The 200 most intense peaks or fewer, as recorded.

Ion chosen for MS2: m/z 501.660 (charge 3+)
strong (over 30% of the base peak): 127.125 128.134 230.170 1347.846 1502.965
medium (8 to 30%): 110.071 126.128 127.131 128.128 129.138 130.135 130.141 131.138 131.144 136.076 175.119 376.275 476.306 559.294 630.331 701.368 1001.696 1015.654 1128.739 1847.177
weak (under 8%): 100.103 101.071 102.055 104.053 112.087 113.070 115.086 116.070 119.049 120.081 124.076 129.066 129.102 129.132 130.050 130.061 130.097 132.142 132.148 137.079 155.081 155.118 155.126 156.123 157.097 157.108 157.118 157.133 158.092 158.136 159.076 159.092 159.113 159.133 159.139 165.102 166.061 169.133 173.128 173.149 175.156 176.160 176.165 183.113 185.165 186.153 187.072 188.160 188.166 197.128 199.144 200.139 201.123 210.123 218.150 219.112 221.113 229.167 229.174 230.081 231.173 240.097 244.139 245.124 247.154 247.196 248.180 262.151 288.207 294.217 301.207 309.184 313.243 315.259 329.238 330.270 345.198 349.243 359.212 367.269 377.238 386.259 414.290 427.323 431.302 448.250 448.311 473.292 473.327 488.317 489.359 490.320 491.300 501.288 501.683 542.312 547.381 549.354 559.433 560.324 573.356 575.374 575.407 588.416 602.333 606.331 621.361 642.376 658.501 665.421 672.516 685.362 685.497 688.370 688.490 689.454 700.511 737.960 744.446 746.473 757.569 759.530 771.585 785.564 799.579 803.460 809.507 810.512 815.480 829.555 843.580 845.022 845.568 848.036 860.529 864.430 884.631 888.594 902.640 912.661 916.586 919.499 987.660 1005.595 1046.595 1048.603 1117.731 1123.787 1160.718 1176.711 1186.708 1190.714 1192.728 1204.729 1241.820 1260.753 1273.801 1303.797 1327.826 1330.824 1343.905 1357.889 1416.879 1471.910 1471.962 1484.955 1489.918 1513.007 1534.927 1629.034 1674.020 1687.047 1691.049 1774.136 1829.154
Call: [+229.1629]-IK[+229.1629]ESVIISR - 0.90
Calculated mass: 1501.9598 Da; Explained intensity: 58%; Cleavages seen: 8 of 8; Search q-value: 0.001; Protein: E3 ubiquitin-protein ligase TRIM22 (TRIM22, Q8IYM9); Location: 43-51; Taxon: Homo sapiens; Neutral mass: 1501.958 Da
Peaks accounted for: Imm-E = 102.055, Imm-R-NH3 = 112.087, reporter ion = 126.128, reporter ion = 127.125, reporter ion = 127.131, reporter ion = 128.128, reporter ion = 128.134, reporter ion = 129.132, reporter ion = 129.138, reporter ion = 130.135, reporter ion = 130.141, reporter ion = 131.138, reporter ion = 131.144, reporter ion+i = 132.142, reporter ion+i = 132.148, y1-H2O = 157.108, y1-NH3 = 158.092, y1 = 175.119, whole tag = 230.170, whole tag+i = 231.173, y2-H2O = 244.139, y2-NH3 = 245.124, y2 = 262.151, a1 = 315.259, y4 = 488.317, a2 = 672.516, b2 = 700.511, y7 = 803.460, b3 = 829.555, a4 = 888.594, b4 = 916.586, a5 = 987.660, b5 = 1015.654, b6 = 1128.739, y8 = 1160.718, b7 = 1241.820, precursor = 1502.965

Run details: The sample originates from Homo sapiens. Experimental condition: material: esophageal biopsy; multiplexed: Barrett's esophagus, paired adjacent normal and non-Barrett's control biopsies. Protein cleavage by trypsin. Run on Q Exactive HF-X. Fragments with a clear isotope pattern were recalculated as singly charged ions.